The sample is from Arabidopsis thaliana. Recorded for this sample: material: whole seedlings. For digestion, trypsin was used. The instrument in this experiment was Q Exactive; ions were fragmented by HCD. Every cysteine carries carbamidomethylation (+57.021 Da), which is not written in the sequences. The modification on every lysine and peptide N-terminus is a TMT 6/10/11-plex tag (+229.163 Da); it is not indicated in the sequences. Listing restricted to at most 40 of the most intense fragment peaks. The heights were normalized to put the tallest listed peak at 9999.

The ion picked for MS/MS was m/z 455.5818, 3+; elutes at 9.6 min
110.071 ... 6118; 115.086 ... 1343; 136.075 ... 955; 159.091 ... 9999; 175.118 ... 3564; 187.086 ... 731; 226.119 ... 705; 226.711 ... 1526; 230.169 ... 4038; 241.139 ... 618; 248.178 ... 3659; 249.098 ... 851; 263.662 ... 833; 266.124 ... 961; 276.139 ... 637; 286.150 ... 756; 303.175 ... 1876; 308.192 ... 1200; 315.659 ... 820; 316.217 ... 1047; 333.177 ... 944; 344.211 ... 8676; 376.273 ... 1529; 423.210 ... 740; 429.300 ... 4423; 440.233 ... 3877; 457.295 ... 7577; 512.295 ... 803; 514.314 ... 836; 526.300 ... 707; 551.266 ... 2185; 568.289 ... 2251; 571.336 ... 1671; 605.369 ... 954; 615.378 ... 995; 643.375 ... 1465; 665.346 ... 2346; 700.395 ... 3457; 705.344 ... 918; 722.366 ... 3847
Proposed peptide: NLWGPQHQR (very strong)
Mods: only the fixed ones | Molecular formula: C58[13C]4H94N19[15N]O15 | Error: -5.6 ppm | Backbone bonds with an ion: 8 of 8 | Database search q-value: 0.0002 | Protein: Probable xyloglucan endotransglucosylase/hydrolase protein 32 (XTH32, Q9SJL9) | Residues: 49-57 | Protein's organism: Arabidopsis thaliana | Neutral mass: 1363.724 Da | Order not shown by the fragments: none
Peak annotations:
159.09 immonium W
344.21 b1
457.30 b2
110.07 immonium H
429.30 a2
230.17 tag ion
440.23 y3
722.37 y6
175.12 y1
700.40 b4
665.35 y5
568.29 y4
551.27 y4-NH3
303.18 y2
643.38 b3
316.22 a1
615.38 a3
266.12 internal QH
333.18 y5++
705.34 y6-NH3
286.15 y2-NH3
423.21 y3-NH3
226.12 internal PQ
276.14 y4-NH3++